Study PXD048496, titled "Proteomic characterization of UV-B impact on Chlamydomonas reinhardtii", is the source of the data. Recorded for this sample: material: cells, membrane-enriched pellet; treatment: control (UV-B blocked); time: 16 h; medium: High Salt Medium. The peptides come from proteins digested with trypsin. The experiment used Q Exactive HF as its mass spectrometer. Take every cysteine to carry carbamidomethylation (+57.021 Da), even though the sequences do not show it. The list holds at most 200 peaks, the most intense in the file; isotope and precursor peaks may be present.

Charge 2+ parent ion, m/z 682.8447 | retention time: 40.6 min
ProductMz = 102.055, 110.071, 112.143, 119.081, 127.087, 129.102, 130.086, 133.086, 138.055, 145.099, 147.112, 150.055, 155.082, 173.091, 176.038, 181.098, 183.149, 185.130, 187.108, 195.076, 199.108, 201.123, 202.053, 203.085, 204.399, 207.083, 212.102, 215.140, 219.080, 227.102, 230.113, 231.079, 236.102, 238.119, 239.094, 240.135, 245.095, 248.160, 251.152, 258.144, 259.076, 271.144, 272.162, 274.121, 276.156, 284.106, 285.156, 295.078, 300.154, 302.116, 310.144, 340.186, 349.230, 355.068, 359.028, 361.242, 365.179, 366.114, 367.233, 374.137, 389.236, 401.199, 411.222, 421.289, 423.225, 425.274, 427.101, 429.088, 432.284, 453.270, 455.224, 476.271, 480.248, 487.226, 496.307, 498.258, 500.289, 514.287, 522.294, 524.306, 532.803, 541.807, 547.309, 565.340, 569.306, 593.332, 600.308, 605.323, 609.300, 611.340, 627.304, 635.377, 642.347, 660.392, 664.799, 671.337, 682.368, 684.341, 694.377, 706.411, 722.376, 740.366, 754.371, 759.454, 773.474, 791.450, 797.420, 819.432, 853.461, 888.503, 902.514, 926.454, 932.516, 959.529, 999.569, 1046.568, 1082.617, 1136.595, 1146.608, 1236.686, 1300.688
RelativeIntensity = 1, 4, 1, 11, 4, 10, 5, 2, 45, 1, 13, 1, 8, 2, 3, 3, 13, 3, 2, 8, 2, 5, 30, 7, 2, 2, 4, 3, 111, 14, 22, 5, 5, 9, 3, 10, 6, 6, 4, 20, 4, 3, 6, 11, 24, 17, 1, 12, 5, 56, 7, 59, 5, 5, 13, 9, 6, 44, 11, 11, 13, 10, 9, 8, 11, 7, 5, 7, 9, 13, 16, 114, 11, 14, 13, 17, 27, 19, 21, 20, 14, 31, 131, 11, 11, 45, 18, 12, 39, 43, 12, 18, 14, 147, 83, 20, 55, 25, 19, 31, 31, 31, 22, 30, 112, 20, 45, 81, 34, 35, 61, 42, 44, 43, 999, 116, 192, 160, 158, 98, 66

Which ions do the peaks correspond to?
E immonium = 102.055, y1-H2O = 129.102, y1-NH3 = 130.086, y1 = 147.112, b2-CH4SO = 155.082, internal-LA = 185.130, internal-PE-CO = 199.108, internal-SI = 201.123, b2 = 219.080, internal-PE = 227.102, internal-M[+15.9949]P = 245.095, y2-H2O = 258.144, internal-LAS = 272.162, y2 = 276.156, internal-M[+15.9949]M[+15.9949] = 295.078, b3-CH4SO = 302.116, internal-PEL = 340.186, b3 = 366.114, internal-M[+15.9949]PE = 374.137, y3 = 389.236, internal-ASIE = 401.199, internal-PELL = 453.270, y4 = 476.271, y9^2 = 500.289, internal-PELLA = 524.306, y5 = 547.309, internal-PELLAS = 611.340, y6 = 660.392, y7 = 773.474, y8 = 902.514, y9 = 999.569, y10 = 1146.608

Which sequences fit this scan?
AM[+15.9949]M[+15.9949]PELLASIEK [high]

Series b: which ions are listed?
b2 and b3.

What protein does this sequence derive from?
Malate dehydrogenase, mitochondrial (Q42686), residues 354 to 365; it is shared, with other genes numbering 1.

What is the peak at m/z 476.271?
Peak m/z 476.271 -> y4: the last 4 residues (SIEK), charge 1+.